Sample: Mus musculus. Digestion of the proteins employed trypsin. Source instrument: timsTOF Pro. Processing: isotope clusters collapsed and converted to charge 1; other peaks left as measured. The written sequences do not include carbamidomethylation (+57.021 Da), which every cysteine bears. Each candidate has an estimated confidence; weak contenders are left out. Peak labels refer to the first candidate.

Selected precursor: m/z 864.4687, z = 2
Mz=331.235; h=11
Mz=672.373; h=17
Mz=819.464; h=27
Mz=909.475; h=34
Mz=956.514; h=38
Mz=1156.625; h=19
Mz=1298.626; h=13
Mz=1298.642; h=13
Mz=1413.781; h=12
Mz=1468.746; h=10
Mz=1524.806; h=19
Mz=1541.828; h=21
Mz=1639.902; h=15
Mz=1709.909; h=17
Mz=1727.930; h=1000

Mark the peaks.
331.24 is y3, 819.46 is y7, 909.48 is b8, 956.51 is y8, 1156.63 is y9, 1298.64 is b11, 1413.78 is y12, 1468.75 is b13, 1524.81 is y13-NH3, 1541.83 is y13, 1727.93 is parent

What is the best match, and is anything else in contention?
SVQASVK[Lactyl]HPYEVAIK (confidence 85%); or something else (confidence 15%)